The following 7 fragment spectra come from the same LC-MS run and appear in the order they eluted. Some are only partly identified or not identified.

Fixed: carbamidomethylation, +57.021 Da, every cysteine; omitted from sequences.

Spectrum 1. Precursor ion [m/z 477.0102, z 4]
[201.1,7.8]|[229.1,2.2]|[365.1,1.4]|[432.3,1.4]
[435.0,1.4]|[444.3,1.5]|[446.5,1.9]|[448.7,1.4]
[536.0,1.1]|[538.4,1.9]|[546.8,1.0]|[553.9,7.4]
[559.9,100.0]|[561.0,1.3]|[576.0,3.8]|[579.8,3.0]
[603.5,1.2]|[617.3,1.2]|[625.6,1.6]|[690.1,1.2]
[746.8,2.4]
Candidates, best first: {"DIGKIEVYRSAGGN[Deamidated]GVRL": "60%", "DIGKIEVYR[Deamidated]SAGGNGVRL": "5%", "another sequence or form": "35%"}
The fragments leave the site open.
Fragment annotation for the first candidate:
559.9: y16(3+)
201.1: a2
576.0: y11(2+)
746.8: y14(2+)
229.1: b2

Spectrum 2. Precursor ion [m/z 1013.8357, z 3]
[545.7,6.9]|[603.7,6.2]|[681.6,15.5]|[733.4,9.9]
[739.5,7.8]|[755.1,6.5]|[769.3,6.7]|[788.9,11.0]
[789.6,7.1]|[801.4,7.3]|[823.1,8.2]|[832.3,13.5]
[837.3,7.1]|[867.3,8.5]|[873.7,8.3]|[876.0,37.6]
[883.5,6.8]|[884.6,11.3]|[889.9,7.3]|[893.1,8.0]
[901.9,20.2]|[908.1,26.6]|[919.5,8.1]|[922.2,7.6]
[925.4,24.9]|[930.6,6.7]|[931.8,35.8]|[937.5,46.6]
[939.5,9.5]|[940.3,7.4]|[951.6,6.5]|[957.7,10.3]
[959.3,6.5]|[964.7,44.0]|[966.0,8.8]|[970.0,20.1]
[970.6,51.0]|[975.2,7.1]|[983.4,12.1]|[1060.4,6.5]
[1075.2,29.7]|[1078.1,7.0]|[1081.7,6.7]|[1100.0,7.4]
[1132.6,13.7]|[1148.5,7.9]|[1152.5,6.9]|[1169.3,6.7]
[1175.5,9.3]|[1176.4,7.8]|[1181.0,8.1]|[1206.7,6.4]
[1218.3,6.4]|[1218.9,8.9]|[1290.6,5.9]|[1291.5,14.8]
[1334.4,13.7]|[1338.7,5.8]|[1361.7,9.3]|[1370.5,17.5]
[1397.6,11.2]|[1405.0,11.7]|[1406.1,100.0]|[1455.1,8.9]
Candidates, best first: {"DSVAQKYAARN[Deamidated]GVTLSSPTAEGGSSSGSAAVI": "35%", "another sequence or form": "65%"}
Fragment annotation:
970.6: b31(3+)
937.5: b30(3+)
681.6: b13(2+)
1334.4: y28(2+) or b28(2+)
832.3: b16(2+)
1405.0: b30(2+)
788.9: b15(2+)
1361.7: b13
1175.5: y14-H2O or b24(2+)
1218.9: b25(2+)
1455.1: b31(2+)
823.1: b16-H2O(2+)

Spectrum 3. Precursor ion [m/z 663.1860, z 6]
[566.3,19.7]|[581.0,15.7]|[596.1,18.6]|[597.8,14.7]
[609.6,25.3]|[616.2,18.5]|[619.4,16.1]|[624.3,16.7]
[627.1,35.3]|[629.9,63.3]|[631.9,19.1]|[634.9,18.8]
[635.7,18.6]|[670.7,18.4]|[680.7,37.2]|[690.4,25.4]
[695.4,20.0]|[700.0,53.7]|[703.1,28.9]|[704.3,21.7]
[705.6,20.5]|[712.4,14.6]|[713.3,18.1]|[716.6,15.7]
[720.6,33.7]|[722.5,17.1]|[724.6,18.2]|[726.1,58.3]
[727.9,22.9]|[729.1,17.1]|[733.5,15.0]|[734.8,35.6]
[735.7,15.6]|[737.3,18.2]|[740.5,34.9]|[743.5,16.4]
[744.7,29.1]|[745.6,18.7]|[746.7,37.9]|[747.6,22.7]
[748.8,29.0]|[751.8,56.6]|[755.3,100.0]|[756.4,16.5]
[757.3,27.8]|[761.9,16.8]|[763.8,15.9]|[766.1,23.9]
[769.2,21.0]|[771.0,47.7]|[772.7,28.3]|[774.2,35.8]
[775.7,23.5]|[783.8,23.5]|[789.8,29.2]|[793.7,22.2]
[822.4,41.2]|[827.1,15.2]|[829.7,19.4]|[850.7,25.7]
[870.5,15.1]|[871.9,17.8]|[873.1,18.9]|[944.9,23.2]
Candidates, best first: {"DSFNILIKDNAKKITEKQFSLAYVECPRFRREG with an M+1 precursor": "75%", "another sequence or form": "25%"}
Fragment annotation:
680.7: b12(2+)
690.4: b6

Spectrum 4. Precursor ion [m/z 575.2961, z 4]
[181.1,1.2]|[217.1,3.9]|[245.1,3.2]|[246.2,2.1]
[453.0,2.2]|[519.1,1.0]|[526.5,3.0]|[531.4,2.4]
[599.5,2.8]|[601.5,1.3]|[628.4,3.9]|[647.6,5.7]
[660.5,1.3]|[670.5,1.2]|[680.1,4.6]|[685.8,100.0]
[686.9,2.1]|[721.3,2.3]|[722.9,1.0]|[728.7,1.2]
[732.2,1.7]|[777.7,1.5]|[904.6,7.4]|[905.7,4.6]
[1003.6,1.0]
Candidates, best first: {"DEN[Deamidated]GSIKLFNKFPFEGVEVK": "60%", "DENGSIKLFN[Deamidated]KFPFEGVEVK": "30%"}
The fragments leave the site open.
Fragment annotation for the first candidate:
685.8: y18(3+)
904.6: y8
647.6: y11(2+)
905.7: y8 isotope
628.4: y16(3+)
217.1: a2
245.1: b2
526.5: y9(2+)
531.4: y5
721.3: y12(2+)
453.0: y8(2+)

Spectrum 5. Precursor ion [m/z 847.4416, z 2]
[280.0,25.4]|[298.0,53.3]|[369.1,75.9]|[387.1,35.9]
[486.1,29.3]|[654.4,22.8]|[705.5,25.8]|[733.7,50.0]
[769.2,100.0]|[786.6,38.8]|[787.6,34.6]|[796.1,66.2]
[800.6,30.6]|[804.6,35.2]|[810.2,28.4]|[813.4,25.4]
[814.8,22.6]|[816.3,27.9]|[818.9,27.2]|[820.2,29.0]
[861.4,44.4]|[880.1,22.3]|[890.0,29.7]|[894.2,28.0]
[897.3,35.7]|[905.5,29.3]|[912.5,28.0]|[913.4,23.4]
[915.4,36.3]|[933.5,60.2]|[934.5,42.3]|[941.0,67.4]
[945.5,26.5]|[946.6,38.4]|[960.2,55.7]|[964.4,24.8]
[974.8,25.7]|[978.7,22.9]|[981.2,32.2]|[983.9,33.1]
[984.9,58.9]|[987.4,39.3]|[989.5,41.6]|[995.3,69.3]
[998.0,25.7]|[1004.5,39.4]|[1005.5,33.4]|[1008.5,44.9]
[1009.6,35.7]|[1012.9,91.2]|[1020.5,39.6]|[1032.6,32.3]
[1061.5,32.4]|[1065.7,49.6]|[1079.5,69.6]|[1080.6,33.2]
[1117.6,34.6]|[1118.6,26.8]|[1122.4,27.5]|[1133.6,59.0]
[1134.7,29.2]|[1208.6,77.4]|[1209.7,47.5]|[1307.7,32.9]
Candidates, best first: {"[Acetyl]-DASAVEAFRKSLTSLG": "90%"}
PTMs: acetylation on the N-terminus
Molecular formula: C73H120N20O26
Share of listed intensity explained: 29%
Fragment annotation:
1208.6: y11
369.1: b4-H2O
1079.5: y10
298.0: b3-H2O
1209.7: y11 isotope
1008.5: y9
861.4: y8
989.5: b9
387.1: b4
1009.6: y9 isotope
1117.6: b10
1080.6: y10 isotope
1307.7: y12
486.1: b5
1118.6: b10 isotope
705.5: y7
654.4: y12(2+)

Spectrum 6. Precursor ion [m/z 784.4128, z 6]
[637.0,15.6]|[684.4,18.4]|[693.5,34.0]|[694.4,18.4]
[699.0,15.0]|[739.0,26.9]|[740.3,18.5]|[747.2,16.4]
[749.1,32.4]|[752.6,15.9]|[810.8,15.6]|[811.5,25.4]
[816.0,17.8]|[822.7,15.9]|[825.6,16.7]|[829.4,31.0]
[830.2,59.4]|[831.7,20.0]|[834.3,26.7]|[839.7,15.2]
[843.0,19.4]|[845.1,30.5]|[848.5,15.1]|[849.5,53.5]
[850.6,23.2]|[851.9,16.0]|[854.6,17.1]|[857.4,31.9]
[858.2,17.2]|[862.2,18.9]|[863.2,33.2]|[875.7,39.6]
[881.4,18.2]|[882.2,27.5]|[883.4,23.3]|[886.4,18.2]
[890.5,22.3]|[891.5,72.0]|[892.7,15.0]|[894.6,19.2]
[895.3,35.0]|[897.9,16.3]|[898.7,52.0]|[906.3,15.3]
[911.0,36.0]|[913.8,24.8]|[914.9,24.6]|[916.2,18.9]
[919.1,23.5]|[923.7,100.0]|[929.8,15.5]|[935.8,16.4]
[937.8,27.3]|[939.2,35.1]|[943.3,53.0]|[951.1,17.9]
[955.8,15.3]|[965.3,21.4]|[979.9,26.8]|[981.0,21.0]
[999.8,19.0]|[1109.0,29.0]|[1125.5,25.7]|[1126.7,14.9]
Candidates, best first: {"DVNCAKLFVESLKEKLPSVLSEKKEMPSEVKRWSEWIGSH with an M+1 precursor": "80%", "another sequence or form": "20%"}
Fragment annotation:
849.5: y14(2+)

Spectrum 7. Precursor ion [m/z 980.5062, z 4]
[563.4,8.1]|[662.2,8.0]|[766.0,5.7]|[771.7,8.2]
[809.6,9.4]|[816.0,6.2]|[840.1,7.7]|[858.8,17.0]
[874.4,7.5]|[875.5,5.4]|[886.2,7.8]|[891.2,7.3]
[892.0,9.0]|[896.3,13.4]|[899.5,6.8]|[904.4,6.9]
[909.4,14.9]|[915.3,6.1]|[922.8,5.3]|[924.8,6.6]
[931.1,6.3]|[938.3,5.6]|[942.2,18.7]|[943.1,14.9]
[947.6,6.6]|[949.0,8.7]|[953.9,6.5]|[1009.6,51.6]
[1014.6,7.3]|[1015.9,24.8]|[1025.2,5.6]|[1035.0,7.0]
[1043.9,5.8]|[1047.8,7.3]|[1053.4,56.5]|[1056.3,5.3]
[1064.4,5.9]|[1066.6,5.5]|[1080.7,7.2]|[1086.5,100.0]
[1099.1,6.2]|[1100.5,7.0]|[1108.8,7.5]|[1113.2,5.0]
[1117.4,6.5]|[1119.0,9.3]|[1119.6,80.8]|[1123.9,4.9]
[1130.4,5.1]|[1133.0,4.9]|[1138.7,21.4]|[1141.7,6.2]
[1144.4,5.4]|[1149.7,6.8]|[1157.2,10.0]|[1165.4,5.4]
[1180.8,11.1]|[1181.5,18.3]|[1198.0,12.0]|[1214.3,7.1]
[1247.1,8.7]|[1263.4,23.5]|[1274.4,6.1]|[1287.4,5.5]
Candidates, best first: {"DEYAKAVPGSVLHSSLFREPELFVGESVLVVGGASSAN with an M+1 precursor": "98%"}
PTMs: none
Molecular formula: C175H273N45O57
Share of listed intensity explained: 42%
Fragment annotation:
1086.5: b30(3+)
1119.6: b31(3+)
1053.4: b29(3+)
1015.9: y30(3+) or b28(3+)
1138.7: b32(3+)
858.8: b23(3+)
1157.2: b21(2+)
809.6: b22(3+)
771.7: b15(2+)
563.4: y7
1287.4: b23(2+)

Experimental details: The specimen is from Schizosaccharomyces pombe OY26. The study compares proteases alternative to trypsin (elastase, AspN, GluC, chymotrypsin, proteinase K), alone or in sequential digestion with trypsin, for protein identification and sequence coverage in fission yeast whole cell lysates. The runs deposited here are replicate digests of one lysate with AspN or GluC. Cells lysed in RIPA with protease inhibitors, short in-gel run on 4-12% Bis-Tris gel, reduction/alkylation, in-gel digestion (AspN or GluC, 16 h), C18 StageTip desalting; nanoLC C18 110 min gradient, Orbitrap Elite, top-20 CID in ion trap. Conditions of this sample: strain: oy26; material: whole cell lysate; extract: in-gel digest with AspN. Digestion was done with Asp-N. Acquisition: CID on LTQ Orbitrap Elite. Expect fragment mass errors of up to 0.5 m/z.